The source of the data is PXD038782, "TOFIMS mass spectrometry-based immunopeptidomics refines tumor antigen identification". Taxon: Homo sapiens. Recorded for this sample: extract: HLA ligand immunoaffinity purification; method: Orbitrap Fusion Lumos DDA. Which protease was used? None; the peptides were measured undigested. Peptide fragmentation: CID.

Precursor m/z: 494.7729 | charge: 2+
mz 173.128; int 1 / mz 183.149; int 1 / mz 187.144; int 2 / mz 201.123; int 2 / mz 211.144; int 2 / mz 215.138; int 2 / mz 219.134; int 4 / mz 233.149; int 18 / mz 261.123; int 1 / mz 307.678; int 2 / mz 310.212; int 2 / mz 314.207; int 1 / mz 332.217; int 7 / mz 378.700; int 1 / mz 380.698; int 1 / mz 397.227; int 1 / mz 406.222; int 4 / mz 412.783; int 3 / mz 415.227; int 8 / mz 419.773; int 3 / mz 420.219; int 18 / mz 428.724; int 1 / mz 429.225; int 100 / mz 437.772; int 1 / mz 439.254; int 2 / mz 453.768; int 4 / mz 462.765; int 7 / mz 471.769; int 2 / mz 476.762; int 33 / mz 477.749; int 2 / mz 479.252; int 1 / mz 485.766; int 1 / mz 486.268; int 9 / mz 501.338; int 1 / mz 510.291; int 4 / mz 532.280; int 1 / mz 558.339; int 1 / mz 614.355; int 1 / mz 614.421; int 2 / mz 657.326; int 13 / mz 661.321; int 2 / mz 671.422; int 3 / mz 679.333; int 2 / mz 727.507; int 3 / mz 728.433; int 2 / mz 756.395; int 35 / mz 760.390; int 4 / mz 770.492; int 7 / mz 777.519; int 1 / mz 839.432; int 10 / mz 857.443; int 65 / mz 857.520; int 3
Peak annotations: 233.149 (y2) | 332.217 (y3) | 479.252 (y4) | 679.333 (y6) | 211.144 (b2) | 310.212 (b3) | 439.254 (b4) | 510.291 (b5) | 657.326 (b6) | 756.395 (b7) | 857.443 (b8) | 215.138 (y2-H2O) | 314.207 (y3-H2O) | 532.280 (y5-H2O) | 661.321 (y6-H2O) | 760.390 (y7-H2O) | 839.432 (b8-H2O) | 183.149 (a2) | 485.766 (precursor-H2O²⁺) | 173.128 (internal VT-CO) | 201.123 (internal VT)
Ranked matches:
* LPVEAM[Oxidation]VTI: 99%
Theoretical neutral mass: 987.5311 Da | Mass error: +0.2 ppm | Backbone bonds with an ion: 7 of 8 | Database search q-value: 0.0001 | Source protein: ATPase WRNIP1 (WRNIP1, Q96S55) | Protein positions: 380-388 | Organism: Homo sapiens
Apparently also in the isolation window: LPHPIIVSI/2 at m/z 494.81, with 219.134 (y2) | 558.339 (b5) | 671.422 (b6) | 770.492 (b7) | 857.520 (b8)